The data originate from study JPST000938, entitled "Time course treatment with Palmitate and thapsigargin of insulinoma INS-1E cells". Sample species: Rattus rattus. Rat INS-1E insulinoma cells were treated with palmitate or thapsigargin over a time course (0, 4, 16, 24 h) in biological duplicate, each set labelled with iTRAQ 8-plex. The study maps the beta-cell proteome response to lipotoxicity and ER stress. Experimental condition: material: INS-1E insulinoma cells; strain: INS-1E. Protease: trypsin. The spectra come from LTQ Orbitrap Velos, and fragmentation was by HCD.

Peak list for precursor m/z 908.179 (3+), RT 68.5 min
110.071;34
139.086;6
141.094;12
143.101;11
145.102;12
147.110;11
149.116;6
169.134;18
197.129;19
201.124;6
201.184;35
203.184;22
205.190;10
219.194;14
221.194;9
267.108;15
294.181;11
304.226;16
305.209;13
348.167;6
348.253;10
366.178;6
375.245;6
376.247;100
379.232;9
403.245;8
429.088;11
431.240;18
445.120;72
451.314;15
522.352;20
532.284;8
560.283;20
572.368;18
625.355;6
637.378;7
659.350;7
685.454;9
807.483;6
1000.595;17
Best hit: (+304.21)-APVLSIDPPVHEVEQGIDAK(+304.21) 90%
Chemical formula: C108[13C]14H200N30[15N]2O37 | Calculated mass: 2721.5163 Da | Explained intensity: 49% | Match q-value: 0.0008 | Observed mass: 2721.515 Da | Residues whose order the peaks leave open: P2-V3, S5-D7, P8-Q15, G16-I17
Peak assignments: 110.071 = immonium H, 294.181 = int PPV, 305.209 = whole tag, 348.167 = int VHE-H2O, 348.253 = a1, 366.178 = int VHE, 376.247 = b1, 431.240 = int PPVH, 451.314 = y1, 522.352 = y2, 560.283 = int PPVHE, 572.368 = b3, 625.355 = int PVLSID, 637.378 = y3, 659.350 = int PPVHEV, 685.454 = b4, 807.483 = y5, 1000.595 = b7